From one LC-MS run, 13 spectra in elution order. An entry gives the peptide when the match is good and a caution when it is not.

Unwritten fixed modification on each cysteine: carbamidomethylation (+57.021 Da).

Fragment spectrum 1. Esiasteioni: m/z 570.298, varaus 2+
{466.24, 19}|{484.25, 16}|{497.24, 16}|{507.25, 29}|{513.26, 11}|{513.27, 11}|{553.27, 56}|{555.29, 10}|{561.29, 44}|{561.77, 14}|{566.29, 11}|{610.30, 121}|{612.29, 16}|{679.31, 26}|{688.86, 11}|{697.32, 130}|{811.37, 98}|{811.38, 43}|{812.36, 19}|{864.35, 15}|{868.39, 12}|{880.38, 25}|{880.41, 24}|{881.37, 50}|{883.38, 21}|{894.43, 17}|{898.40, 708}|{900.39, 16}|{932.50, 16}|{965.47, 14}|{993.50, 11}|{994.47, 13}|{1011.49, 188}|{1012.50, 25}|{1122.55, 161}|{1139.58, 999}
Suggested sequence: KISNSGSGYAR - very high
Neutral mass: 1138.581 Da
Residues whose order the peaks leave open: G8-Y9
What each peak is:
466.24,y4
497.24,y10-H2O 2+
513.27,b5-NH3
553.27,y5
561.29,precursor-H2O 2+
610.30,y6
679.31,y7-H2O
697.32,y7
811.37,y8
880.38,y9-H2O
881.37,y9-NH3
894.43,b9
898.40,y9
965.47,b10
994.47,y10-NH3
1011.49,y10
1139.58,precursor

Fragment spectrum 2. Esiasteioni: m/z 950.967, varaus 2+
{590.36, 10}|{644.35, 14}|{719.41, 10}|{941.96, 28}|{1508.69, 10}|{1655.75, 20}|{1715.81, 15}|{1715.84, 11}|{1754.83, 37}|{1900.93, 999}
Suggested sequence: GKLYKQ(+0.98)EMYDHNFVK - high
Source protein: RHS repeat protein (D1632_15390, A0A3M7L862)
Neutral mass: 1899.919 Da
Residues whose order the peaks leave open: G1-K2, L3-K5, E7-D10, H11-N12
What each peak is:
590.36,b5
644.35,y5
719.41,b6
941.96,precursor-H2O 2+
1508.69,b12
1655.75,b13
1715.81,y13
1754.83,b14
1900.93,precursor

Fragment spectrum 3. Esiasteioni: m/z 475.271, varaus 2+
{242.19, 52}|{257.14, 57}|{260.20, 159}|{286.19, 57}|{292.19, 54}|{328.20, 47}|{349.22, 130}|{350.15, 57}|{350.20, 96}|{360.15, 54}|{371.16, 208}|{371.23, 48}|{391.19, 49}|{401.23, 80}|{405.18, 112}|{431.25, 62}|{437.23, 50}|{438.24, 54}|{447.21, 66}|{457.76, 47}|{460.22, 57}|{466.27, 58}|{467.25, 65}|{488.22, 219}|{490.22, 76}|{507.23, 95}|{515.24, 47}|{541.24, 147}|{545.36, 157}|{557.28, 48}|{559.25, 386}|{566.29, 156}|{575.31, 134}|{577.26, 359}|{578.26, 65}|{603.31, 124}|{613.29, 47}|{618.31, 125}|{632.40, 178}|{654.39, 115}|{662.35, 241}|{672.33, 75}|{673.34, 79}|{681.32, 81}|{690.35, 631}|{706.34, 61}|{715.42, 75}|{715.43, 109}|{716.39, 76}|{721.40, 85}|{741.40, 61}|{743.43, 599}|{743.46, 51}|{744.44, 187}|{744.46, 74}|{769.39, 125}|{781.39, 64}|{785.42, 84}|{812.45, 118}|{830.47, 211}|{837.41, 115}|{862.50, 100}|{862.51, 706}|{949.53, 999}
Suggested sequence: SFT(-18.01)STAILK - moderate or S(-18.01)FTSTAILK - very low
Too few site-determining ions to place the modification firmly.
Neutral mass: 948.527 Da
What each peak is (top candidate):
242.19,y2-H2O
260.20,y2
349.22,y7-H2O 2+
405.18,b4
466.27,precursor-H2O 2+
488.22,b5-H2O
545.36,y5
559.25,b6-H2O
577.26,b6
632.40,y6
662.35,a7
672.33,b7-H2O
690.35,b7
715.43,y7
785.42,b8-H2O
862.51,y8
949.53,precursor

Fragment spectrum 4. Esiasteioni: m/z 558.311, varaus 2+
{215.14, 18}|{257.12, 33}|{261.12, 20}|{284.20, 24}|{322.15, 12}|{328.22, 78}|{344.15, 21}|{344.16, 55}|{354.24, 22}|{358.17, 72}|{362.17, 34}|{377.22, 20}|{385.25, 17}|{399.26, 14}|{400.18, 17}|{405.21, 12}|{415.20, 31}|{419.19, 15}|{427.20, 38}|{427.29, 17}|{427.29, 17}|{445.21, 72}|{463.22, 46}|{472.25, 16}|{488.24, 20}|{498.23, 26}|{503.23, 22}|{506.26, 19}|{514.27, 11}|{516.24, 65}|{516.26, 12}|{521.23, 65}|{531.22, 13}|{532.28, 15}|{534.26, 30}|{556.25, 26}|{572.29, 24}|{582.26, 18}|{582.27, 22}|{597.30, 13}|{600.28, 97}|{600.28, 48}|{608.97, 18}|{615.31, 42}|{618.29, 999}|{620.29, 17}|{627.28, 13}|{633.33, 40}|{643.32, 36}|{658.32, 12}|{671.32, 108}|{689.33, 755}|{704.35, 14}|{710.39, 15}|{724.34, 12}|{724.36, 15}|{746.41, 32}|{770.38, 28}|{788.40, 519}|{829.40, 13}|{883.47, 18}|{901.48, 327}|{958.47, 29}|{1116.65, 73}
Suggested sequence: TLIVAPYTTH - very high
Neutral mass: 1114.607 Da
Residues whose order the peaks leave open: T1-L2, T9-H10
What each peak is:
215.14,b2
257.12,y2
261.12,internal-PY
284.20,internal-IVA
328.22,b3
344.16,internal-PYT-H2O
358.17,y3
362.17,internal-PYT
427.29,b4
463.22,internal-PYTT
503.23,y4-H2O
521.23,y4
600.28,y5-H2O
618.29,y5
671.32,y6-H2O
689.33,y6
770.38,y7-H2O
788.40,y7
883.47,y8-H2O
901.48,y8

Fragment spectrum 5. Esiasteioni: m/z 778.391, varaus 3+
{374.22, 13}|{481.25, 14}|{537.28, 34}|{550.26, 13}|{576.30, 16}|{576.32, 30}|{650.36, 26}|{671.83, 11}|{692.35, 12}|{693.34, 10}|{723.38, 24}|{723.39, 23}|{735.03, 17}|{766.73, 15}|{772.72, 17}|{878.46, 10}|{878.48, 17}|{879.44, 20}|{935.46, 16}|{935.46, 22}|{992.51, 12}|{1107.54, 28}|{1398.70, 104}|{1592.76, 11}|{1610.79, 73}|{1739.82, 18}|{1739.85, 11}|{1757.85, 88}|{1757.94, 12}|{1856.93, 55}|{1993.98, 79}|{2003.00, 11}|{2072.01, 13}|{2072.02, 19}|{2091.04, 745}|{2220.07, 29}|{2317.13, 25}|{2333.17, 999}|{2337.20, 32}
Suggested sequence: IEPHVFPDYKDNVELYAQR - very high
Neutral mass: 2332.151 Da
Residues whose order the peaks leave open: P7-D8, Y9-K10, V13-E14, A17-R19
What each peak is:
374.22,y3
481.25,internal-PHVF
537.28,y4
576.32,b5
650.36,y5
693.34,internal-PHVFPD
723.39,b6
772.72,precursor-NH3 3+
878.48,y7
879.44,y14 2+
935.46,b8
992.51,y8
1107.54,y9
1398.70,y11
1592.76,y13-H2O
1610.79,y13
1739.85,y14-H2O
1757.85,y14
1856.93,y15
1993.98,y16
2091.04,y17
2220.07,y18
2333.17,precursor

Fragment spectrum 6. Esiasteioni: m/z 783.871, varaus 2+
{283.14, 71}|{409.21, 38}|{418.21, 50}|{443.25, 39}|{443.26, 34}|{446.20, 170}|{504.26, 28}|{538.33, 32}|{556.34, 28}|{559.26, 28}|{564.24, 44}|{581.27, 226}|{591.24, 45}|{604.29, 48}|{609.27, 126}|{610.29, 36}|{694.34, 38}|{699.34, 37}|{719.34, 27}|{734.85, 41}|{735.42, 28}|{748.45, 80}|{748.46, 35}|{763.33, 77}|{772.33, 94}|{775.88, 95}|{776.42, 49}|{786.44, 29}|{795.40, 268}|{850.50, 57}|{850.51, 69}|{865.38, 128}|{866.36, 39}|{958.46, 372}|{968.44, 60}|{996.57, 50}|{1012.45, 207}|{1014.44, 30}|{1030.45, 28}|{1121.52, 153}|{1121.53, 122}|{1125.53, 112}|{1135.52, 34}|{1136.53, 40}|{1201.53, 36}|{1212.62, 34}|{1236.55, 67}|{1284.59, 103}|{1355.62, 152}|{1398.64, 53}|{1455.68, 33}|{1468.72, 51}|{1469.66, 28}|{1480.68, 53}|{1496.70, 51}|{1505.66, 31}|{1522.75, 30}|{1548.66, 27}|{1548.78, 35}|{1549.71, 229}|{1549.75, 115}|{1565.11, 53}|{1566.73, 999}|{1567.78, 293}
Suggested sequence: PANYYYTLGDAYR - very high
Neutral mass: 1565.727 Da
Residues whose order the peaks leave open: G9-D10, A11-R13
What each peak is:
283.14,b3
409.21,y3
418.21,a4
446.20,b4
564.24,y5-NH3
581.27,y5
609.27,b5
694.34,y6
772.33,b6
795.40,y7
958.46,y8
968.44,b8-H2O
1121.53,y9
1284.59,y10
1398.64,y11
1469.66,y12
1566.73,precursor

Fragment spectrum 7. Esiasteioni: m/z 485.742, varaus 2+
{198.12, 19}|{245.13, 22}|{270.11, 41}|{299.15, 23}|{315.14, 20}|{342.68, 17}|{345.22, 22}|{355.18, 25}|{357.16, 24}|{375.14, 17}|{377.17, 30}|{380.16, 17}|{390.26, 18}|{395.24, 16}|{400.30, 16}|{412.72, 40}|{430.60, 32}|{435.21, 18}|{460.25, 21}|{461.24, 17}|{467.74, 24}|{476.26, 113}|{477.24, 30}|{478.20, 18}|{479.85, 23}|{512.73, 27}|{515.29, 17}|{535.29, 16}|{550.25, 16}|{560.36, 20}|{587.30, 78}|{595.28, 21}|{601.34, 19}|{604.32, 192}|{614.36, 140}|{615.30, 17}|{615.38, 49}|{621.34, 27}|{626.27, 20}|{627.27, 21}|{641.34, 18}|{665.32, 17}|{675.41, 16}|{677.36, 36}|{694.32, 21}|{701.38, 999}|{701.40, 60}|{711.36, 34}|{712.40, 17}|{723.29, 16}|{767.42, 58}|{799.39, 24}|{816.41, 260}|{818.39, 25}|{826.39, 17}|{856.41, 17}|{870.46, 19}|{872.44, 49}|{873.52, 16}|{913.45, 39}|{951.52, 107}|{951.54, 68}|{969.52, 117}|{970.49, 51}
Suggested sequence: GPDPQMIGR - very high
Source protein: Gliding motility protein GldN (gldN, A0A3M7LAE5)
Neutral mass: 969.469 Da
Residues whose order the peaks leave open: I7-R9
What each peak is:
245.13,internal-MI
270.11,b3
342.68,y6-NH3 2+
345.22,y3
357.16,internal-PQM
476.26,y4
477.24,precursor-NH3 2+
478.20,b5-NH3
587.30,y5-NH3
604.32,y5
626.27,b6
701.38,y6
816.41,y7
913.45,y8

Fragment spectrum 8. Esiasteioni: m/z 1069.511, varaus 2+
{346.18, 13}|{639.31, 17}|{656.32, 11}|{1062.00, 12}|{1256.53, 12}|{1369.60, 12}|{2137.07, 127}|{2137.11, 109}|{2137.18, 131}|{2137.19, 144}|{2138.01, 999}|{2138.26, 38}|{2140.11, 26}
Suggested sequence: ILNADEIIKDQ(+0.98)EMYDGNR - low
Neutral mass: 2137.007 Da
What each peak is:
346.18,y3
639.31,b6-NH3
656.32,b6
1256.53,y10
1369.60,y11
2138.01,precursor

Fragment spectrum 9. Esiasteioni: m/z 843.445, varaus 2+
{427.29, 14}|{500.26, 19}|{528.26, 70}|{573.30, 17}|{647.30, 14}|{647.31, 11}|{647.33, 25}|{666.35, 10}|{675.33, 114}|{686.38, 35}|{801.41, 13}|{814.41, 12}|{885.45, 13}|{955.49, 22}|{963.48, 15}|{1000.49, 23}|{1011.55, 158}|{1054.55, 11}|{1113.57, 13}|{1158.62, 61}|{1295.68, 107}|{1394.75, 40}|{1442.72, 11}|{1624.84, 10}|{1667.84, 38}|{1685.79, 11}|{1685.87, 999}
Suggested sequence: YQVHFPIDISNQPK - very high
Source protein: T9SS C-terminal target domain-containing protein (D1632_04245, A0A3M7LGH3)
Neutral mass: 1684.875 Da
Residues whose order the peaks leave open: Y1-Q2, P6-I7, S10-Q12, P13-K14
What each peak is:
500.26,a4
528.26,b4
573.30,y5
647.33,a5
675.33,b5
686.38,y6
801.41,y7
885.45,b7
1000.49,b8
1011.55,y9
1113.57,b9
1158.62,y10
1295.68,y11
1394.75,y12
1442.72,b12
1685.87,precursor

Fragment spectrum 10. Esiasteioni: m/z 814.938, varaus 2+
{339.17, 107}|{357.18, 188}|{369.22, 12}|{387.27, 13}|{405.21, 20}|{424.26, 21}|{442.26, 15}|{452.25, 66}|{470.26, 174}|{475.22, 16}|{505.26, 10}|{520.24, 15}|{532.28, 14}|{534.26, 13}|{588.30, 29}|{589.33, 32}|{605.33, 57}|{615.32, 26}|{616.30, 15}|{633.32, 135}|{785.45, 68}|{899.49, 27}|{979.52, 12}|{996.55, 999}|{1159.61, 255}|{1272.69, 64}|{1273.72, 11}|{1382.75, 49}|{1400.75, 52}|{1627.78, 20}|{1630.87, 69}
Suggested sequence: EVQLYPNPVSDVLR - very high
Neutral mass: 1627.861 Da
Residues whose order the peaks leave open: E1-V2, P8-V9, S10-D11, V12-R14
What each peak is:
339.17,b3-H2O
357.18,b3
387.27,y3
405.21,internal-QLY
442.26,a4
452.25,b4-H2O
470.26,b4
589.33,y5
605.33,a5
615.32,b5-H2O
616.30,b5-NH3
633.32,b5
785.45,y7
899.49,y8
979.52,y9-NH3
996.55,y9
1159.61,y10
1272.69,y11
1382.75,y12-H2O
1400.75,y12

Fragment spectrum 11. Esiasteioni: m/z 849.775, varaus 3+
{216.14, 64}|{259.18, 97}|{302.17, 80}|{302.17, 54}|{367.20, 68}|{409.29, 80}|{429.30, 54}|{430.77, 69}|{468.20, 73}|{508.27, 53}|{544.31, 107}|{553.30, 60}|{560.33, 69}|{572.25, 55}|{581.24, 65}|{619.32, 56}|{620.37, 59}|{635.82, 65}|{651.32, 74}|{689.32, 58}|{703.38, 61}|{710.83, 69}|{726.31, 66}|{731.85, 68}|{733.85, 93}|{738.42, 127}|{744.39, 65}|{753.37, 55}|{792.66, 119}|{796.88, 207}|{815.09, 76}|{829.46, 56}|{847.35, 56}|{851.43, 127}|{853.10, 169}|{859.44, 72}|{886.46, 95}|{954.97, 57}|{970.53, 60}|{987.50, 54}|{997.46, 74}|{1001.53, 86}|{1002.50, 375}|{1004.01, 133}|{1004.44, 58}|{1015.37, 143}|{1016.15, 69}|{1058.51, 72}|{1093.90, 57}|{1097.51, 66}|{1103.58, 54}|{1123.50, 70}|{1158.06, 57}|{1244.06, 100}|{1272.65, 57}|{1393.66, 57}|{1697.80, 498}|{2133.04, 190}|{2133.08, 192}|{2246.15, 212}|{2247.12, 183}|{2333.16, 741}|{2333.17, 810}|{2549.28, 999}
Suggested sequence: TISLEGTEGLFSNGQAIYLYDKK - low
Neutral mass: 2546.303 Da
What each peak is:
302.17,b3
553.30,y4
829.46,y6
1001.53,b10
1002.50,y18 2+
1058.51,y19-NH3 2+
2133.04,y19
2246.15,y20
2333.17,y21

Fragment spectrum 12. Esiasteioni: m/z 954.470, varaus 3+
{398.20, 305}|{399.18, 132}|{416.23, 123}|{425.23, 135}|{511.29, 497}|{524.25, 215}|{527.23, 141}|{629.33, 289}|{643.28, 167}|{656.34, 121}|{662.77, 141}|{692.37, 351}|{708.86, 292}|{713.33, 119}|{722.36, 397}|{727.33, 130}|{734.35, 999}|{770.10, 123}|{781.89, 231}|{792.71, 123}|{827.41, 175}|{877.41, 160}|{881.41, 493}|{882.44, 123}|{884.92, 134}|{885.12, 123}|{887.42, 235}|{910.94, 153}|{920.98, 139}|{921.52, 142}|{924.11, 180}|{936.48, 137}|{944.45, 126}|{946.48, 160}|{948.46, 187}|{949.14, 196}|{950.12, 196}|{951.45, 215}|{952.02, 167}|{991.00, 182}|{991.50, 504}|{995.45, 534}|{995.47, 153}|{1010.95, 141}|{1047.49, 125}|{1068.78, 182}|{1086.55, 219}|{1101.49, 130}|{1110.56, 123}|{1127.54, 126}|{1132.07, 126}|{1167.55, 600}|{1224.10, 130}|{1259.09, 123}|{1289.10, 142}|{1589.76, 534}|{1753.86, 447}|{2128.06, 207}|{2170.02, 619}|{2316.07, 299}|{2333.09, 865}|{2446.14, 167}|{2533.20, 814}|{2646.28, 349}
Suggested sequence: NTISIYPN(+0.98)PAKNEFYINFPSNTMGK - low or NTISIYPNPAKN(+0.98)EFYINFPSNTMGK - very low
Too few site-determining ions to place the modification firmly.
Source protein: T9SS C-terminal target domain-containing protein (D1632_13320, A0A3M7L755)
Neutral mass: 2860.388 Da
What each peak is (top candidate):
398.20,b4-H2O
399.18,b4-NH3
511.29,b5-H2O
692.37,b6
722.36,b13 2+
734.35,y7
877.41,b15 2+
881.41,y8
887.42,b8-NH3
948.46,precursor-H2O 3+
991.00,b17 2+
995.47,y9
1753.86,b15
2128.06,b18
2170.02,y19
2316.07,y20-NH3
2333.09,y20
2446.14,y21
2533.20,y22
2646.28,y23

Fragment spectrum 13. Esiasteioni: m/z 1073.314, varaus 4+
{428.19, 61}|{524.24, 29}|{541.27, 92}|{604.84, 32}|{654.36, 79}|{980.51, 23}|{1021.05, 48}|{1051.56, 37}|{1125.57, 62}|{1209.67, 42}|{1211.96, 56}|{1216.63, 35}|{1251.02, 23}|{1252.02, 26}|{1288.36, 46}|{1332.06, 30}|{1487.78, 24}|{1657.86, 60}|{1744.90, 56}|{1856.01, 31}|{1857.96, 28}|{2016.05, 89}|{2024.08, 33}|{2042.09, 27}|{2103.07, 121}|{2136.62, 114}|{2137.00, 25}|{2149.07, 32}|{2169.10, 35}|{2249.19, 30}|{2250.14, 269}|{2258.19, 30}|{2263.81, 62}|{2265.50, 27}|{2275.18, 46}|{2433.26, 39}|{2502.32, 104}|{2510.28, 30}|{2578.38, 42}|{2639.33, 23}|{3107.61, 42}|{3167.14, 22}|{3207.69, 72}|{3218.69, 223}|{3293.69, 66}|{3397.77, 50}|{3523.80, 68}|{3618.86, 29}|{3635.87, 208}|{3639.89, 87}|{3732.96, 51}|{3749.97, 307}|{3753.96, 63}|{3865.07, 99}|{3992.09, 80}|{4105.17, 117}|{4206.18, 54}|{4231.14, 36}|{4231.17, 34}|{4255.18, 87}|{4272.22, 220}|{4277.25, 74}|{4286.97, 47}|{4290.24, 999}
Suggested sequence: ANNQIILQTSTPKLEEFIFSGTISGIYDPNGKAPVNIN(+0.98)GK - very low or ANNQIILQTSTPKLEEFIFSGTISGIYDPN(+0.98)GKAPVNINGK - very low or ANNQIILQTSTPKLEEFIFSGTISGIYDPNGKAPVN(+0.98)INGK - very low
Too few site-determining ions to place the modification firmly.
Neutral mass: 4289.227 Da
What each peak is (top candidate):
428.19,b4
524.24,b5-NH3
541.27,b5
654.36,b6
1021.05,b18 2+
1125.57,y22 2+
1209.67,y12
1288.36,y36 3+
1487.78,y14
1657.86,y16
1744.90,y17
1857.96,y18
2016.05,y20
2024.08,b18-NH3
2103.07,y21
2250.14,y22
2258.19,b20-NH3
2275.18,b20
2433.26,b22
2510.28,y24
2639.33,y25
3207.69,y30
3523.80,y33
3618.86,y34-H2O
3732.96,y35-NH3
3749.97,y35
4105.17,y38
4290.24,precursor

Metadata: The specimen is from Chryseobacterium nematophagum. Sample details: material: culture supernatant (secreted proteins); genotype: wild type; time: overnight culture; extract: TCA precipitation. Cleaved with trypsin. The mass spectrometer used for acquisition was timsTOF HT.